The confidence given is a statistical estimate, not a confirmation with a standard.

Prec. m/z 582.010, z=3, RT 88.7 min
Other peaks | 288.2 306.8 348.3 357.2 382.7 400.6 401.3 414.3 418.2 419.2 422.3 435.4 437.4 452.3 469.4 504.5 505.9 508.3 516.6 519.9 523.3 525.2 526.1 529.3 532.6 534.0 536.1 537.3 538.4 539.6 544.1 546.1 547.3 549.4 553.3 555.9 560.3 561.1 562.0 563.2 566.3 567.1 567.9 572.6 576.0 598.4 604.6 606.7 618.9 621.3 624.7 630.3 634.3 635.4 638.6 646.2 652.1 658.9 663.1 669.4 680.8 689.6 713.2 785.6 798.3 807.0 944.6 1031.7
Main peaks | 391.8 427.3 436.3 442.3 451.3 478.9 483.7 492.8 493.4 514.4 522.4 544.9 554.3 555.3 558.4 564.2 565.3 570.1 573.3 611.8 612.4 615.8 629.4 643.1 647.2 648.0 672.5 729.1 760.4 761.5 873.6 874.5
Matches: {"[TMTpro]-HIGTSALMDLLLR": "80%", "[TMTpro]-HIGTSAIMDLLLR": "20%"}
Leucine and isoleucine cannot be told apart here.
Marked peaks (top candidate): 760.4 y6; 427.3 b6-H2O 2+; 492.8 b7 2+; 436.3 b6 2+; 555.3 b2; 873.6 y7; 629.4 y5; 615.8 b9 2+; 442.3 b1; 729.1 b11 2+; 558.4 b8 2+; 672.5 b10 2+; 761.5 y6 isotope; 612.4 b3; 874.5 y7 isotope; 514.4 y4; 944.6 y8; 785.6 b12 2+; 630.3 y5 isotope; 357.2 b4 2+; 401.3 y3; 652.1 y12 2+; 1031.7 y9; 306.8 b3 2+; 288.2 y2; 414.3 a1; 516.6 y9 2+

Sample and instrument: This sample is of Homo sapiens origin. Conditions of this sample: material: retina (macular punch inferior to fovea); mixed in multiplex: post-mortem interval 12 h and 18 h, 7 donors; fraction: high pH fraction 34% acetonitrile. Protease used: trypsin. Measured on Orbitrap Eclipse (CID). Fragment tolerance: 0.5 m/z.